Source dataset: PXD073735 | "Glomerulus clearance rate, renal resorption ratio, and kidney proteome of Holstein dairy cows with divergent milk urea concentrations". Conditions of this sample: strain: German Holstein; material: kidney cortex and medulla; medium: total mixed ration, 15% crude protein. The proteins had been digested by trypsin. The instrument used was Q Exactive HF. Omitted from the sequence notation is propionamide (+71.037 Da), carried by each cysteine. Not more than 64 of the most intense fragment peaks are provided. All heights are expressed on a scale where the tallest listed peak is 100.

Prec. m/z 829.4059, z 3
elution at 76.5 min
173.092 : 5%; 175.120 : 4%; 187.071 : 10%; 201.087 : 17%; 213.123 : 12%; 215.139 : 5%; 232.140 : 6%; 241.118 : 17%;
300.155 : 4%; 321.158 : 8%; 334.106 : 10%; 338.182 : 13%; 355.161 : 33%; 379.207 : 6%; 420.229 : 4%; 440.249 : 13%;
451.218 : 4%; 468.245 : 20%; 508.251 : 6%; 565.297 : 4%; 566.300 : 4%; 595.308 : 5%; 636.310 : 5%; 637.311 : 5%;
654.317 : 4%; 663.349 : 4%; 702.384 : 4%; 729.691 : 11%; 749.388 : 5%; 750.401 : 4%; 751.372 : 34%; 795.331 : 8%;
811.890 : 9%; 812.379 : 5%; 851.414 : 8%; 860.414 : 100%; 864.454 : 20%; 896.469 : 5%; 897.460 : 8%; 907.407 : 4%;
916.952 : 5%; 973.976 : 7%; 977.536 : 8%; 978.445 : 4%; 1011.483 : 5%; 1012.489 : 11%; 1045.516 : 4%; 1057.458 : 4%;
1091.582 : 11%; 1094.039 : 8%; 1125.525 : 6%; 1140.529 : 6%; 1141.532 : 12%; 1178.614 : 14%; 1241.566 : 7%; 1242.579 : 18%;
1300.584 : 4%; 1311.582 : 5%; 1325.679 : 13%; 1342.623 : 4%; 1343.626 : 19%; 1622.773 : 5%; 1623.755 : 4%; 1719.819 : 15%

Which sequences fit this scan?
  DAIPE[Methyl]NLPPLTADFAEDKDVCK (high, 90%)

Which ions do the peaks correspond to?
187.071 is b2 | 300.155 is b3 | 321.158 is y2 | 355.161 is internal PE[Methyl]N | 420.229 is y3 | 468.245 is internal IPE[Methyl]N | 565.297 is internal PE[Methyl]NLP | 595.308 is internal PPLTAD | 636.310 is b6-18 | 654.317 is b6 | 663.349 is y5 | 729.691 is y19^3+ | 749.388 is b7-18 | 811.890 is y14^2+ | 851.414 is y15-18^2+ | 860.414 is y15^2+ | 864.454 is b8 | 907.407 is y7 | 916.952 is y16^2+ | 973.976 is y17^2+ | 978.445 is y8 | 1045.516 is y18^2+ | 1094.039 is y19^2+ | 1125.525 is y9 | 1311.582 is y11 | 1622.773 is y14 | 1719.819 is y15